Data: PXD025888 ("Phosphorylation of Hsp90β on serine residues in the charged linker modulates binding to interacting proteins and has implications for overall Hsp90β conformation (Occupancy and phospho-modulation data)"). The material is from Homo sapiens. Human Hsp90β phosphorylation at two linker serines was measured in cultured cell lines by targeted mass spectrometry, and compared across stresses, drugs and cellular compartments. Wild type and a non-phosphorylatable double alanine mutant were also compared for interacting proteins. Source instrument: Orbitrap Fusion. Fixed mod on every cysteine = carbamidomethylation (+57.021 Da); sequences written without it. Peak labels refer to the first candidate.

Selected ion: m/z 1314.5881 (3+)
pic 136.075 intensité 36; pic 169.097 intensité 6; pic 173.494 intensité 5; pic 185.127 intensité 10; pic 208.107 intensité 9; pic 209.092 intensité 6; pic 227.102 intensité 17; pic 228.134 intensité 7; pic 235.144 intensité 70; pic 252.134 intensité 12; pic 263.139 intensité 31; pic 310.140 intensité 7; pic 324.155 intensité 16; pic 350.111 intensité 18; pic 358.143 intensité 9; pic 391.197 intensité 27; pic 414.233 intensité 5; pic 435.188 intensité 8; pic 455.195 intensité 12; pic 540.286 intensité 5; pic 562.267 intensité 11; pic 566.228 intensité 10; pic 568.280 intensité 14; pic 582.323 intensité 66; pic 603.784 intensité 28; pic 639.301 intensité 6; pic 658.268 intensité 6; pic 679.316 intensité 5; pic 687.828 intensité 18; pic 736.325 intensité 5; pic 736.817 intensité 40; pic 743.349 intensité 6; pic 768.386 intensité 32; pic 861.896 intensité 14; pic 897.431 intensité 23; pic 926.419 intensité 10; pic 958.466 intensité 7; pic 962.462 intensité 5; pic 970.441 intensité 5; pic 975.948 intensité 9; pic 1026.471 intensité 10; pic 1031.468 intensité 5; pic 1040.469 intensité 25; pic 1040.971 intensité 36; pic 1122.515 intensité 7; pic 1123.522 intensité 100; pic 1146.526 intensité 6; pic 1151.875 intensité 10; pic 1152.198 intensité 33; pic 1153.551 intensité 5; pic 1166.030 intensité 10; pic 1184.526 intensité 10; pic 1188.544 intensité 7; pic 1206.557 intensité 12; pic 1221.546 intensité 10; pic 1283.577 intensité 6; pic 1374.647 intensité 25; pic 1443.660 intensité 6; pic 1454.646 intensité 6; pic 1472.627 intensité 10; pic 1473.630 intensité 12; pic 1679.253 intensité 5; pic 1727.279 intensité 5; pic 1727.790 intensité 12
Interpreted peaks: none made
Call: not identified
Measured neutral mass: 3940.742 Da